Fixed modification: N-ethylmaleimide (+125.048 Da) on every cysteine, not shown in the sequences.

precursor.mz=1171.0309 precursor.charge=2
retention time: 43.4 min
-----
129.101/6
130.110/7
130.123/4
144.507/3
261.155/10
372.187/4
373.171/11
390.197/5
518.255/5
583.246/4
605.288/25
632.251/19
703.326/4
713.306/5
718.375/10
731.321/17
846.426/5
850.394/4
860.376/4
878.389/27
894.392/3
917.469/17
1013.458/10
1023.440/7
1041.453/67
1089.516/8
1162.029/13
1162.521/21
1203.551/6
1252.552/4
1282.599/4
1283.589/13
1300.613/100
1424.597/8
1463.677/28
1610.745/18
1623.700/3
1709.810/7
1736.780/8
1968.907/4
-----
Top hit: KEDGSDVFYPNGDAQISQENK, 99%
Theoretical neutral mass: 2340.0506 Da; Error: -1.4 ppm; Share of listed intensity explained: 97%; Observed mass: 2340.047 Da
Fragment ions: 261.155 [y2], 390.197 [y3], 518.255 [y4], 605.288 [y5], 718.375 [y6], 846.426 [y7], 917.469 [y8], 1089.516 [y10], 1203.551 [y11], 1300.613 [y12], 1463.677 [y13], 1610.745 [y14], 1709.810 [y15], 1968.907 [y18], 373.171 [b3], 632.251 [b6], 731.321 [b7], 878.389 [b8], 1041.453 [b9], 1252.552 [b11], 1424.597 [b13], 1623.700 [b15], 1736.780 [b16], 129.101 [y1-H2O], 372.187 [y3-H2O], 1282.599 [y12-H2O], 1283.589 [y12-NH3], 713.306 [b7-H2O], 860.376 [b8-H2O], 1023.440 [b9-H2O], 703.326 [a7], 850.394 [a8], 1013.458 [a9], 1162.029 [p-H2O++], 1162.521 [p-NH3++], 583.246 [int(PNGDAQ)]

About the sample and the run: The study's record names Yarrowia lipolytica and Rhodotorula toruloides. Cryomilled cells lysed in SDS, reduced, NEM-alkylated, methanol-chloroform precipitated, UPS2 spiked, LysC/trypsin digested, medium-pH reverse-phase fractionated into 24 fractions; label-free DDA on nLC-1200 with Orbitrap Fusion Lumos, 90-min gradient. Peptides were produced with trypsin as the protease. Which fragmentation method? HCD.